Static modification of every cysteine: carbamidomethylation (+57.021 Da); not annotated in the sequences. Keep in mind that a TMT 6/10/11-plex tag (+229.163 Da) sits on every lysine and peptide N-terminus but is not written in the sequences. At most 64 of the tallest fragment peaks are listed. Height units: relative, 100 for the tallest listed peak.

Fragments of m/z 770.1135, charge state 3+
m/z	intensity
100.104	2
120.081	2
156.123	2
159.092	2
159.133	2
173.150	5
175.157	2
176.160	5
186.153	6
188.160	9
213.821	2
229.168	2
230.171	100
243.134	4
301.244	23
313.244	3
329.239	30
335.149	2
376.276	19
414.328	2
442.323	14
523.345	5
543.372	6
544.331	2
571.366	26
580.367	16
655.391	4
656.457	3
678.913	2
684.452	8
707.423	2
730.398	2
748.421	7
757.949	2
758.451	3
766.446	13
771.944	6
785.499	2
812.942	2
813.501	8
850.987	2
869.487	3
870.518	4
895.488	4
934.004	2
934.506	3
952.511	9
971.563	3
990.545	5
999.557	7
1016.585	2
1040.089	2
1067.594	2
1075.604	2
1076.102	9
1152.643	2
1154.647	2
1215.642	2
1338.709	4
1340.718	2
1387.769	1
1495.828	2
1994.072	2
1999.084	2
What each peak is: 376.276 is y1 +K | 523.345 is y2 +F | 580.367 is y3 +G | 766.446 is y4 +W | 895.488 is y5 +E | 952.511 is y6 +G | 655.391 is y7²⁺ +K | 1495.828 is y9 +GE | 748.421 is y9²⁺ | 812.942 is y10²⁺ +E | 869.487 is y11²⁺ +L | 934.004 is y12²⁺ +E | 990.545 is y13²⁺ +L | 329.239 is b1 +V | 442.323 is b2 +L | 571.366 is b3 +E | 684.452 is b4 +L | 813.501 is b5 +E | 870.518 is b6 +G | 999.557 is b7 +E | 678.913 is b8²⁺ +K | 707.423 is b9²⁺ +G | 771.944 is b10²⁺ +E | 934.506 is y6-H2O | 301.244 is a1 | 414.328 is a2 | 543.372 is a3 | 656.457 is a4 | 785.499 is a5 | 971.563 is a7 | 243.134 is internal LE | 544.331 is internal GEK | 120.081 is imm. F | 159.092 is imm. W | 230.171 is whole tag
Best hit: VLELEGEKGEWGFK (very strong, 99%)
Modified residues: only the fixed ones | Theoretical neutral mass: 2307.3083 Da | Mass error: +4.5 ppm | From protein: COP9 signalosome complex subunit 2 (Cops2, P61202) | Protein positions: 57-70 | Observed mass: 2307.319 Da | Residues the ladder does not order: none

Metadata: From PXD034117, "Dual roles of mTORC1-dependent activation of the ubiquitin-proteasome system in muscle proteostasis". The sample is from Mus musculus. Proteomics of mouse muscle with chronic mTORC1 stimulation through muscle-specific Tsc1 deletion, with or without PKB/Akt stimulation, compared with controls. The study tests how mTORC1 drives ubiquitin-proteasome system stimulation and muscle atrophy. Proteins were digested with trypsin. Data were collected on Q Exactive HF.